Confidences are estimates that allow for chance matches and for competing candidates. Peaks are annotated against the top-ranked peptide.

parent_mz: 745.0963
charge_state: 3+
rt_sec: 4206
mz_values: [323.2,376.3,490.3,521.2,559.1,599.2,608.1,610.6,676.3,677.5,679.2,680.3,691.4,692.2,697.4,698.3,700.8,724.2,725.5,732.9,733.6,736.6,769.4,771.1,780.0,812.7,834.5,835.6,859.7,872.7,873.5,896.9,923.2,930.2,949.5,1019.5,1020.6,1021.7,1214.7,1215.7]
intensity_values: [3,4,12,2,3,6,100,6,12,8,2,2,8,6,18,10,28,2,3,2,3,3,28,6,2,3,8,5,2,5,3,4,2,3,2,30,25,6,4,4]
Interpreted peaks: y9++ = 608.1, b8 = 1019.5, b12++ = 700.8, y7 = 1020.6, b5 = 697.4, y2 = 490.3, y3 = 676.3, b5 M+1 = 698.3, b12-H2O++ = 691.4, y5 = 834.5, y7 M+1 = 1021.7, y5 M+1 = 835.6, b15++ = 872.7, y9 = 1214.7, y1 = 376.3, y13++ = 812.7
Putative peptide: [TMT6plex]-LGPISPPQPPSVSAWNK[TMT6plex]
ID confidence: 99%
Alternatives: -
Modifications: a TMT 6/10/11-plex tag on the N-terminus and a TMT 6/10/11-plex tag on K17; Formula: C98[13C]8H167N23[15N]2O27; Error: -0.1 ppm; Intensity explained: 72%; Bond coverage: 8 of 16; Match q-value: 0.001; From protein: Protein PRRC2C (PRRC2C, Q9Y520); Neutral mass: 2232.267 Da; Order not fixed by the main ion series: L1-I4, P6-Q8, S11-V12, S13-A14

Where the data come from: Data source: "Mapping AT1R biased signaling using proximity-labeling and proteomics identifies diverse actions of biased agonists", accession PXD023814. The sample was sourced from Homo sapiens. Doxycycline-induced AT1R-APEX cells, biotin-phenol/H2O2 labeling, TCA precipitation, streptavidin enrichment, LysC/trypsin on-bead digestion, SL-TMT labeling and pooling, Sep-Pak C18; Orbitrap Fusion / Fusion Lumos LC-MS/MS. Sample details: material: cells (streptavidin-enriched proximity-labeled proteins); genotype: doxycycline-inducible AT1R-APEX overexpression; extract: biotin-streptavidin enrichment; method: TMT multiplexed labeling, Orbitrap. Proteins were digested with trypsin. Fragmentation method: CID. The fragment scans are low resolution (about ±0.5 m/z).